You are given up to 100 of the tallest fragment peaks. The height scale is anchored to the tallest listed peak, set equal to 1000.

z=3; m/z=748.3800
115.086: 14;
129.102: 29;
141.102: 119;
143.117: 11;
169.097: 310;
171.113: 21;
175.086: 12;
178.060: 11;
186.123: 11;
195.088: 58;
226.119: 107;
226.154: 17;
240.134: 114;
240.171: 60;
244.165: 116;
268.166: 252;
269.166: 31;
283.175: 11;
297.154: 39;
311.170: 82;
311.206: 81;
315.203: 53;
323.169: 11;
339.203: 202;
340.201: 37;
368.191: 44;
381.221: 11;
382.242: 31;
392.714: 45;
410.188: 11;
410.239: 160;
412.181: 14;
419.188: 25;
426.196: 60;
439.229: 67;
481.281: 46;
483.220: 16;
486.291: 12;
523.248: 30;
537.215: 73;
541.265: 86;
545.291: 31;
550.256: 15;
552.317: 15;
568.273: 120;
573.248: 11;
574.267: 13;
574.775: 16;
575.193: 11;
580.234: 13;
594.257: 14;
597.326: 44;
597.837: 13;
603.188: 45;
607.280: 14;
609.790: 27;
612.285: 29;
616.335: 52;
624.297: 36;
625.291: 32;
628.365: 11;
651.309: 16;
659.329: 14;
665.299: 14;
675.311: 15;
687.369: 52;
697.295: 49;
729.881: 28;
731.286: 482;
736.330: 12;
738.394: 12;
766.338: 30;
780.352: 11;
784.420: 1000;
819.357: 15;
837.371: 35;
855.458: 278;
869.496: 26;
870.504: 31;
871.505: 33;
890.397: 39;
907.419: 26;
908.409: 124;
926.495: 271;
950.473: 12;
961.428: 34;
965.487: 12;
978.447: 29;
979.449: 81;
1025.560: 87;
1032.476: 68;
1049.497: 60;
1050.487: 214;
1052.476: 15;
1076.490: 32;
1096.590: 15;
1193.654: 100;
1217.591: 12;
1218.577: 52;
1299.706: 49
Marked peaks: 244.165 y2 +PK | 315.203 y3 +A | 545.291 y5 +TE | 616.335 y6 +A | 687.369 y7 +A | 784.420 y8 +P | 392.714 y8++ | 855.458 y9 +A | 926.495 y10 +A | 1025.560 y11 +V | 1096.590 y12 +A | 1193.654 y13 +P | 597.326 y13++ | 240.134 b3 +AAP | 368.191 b4 +Q | 439.229 b5 +A | 568.273 b6 +E | 837.371 b9 +N(deam)GP | 908.409 b10 +A | 979.449 b11 +A | 1050.487 b12 +A | 1218.577 b14 +PA | 129.102 y1-H2O | 226.154 y2-H2O | 550.256 b6-H2O | 819.357 b9-H2O | 890.397 b10-H2O | 961.428 b11-H2O | 1032.476 b12-H2O | 115.086 a2 | 340.201 a4 | 141.102 int. AP-CO | 143.117 int. AV-CO | 169.097 int. AP | 171.113 int. AV | 226.119 int. PQ | 268.166 int. PAV | 297.154 int. APQ | 311.170 int. PAAA | 339.203 int. APAV | 410.239 int. PAVAA | 426.196 int. PQAE | 541.265 int. PAATEA
Candidates:
1. AAPQAEN(deam)GPAAAPAVAAPAATEAPK [98%]
PTMs: deamidation on N7 | Formula: C97H155N27O34 | Calculated monoisotopic mass: 2242.1230 Da | Precursor error: -2.1 ppm | Matched intensity: 72% | Protein: Spliceosome associated factor 3, U4/U6 recycling protein (SART3, Q15020) | Protein positions: 926-950 | Species: Homo sapiens | Neutral mass: 2242.118 Da | Residues whose order the peaks leave open: A1-P3, N7-P9, T21-E22, P24-K25

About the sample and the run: Species: Homo sapiens. The spectra were recorded with HCD fragmentation.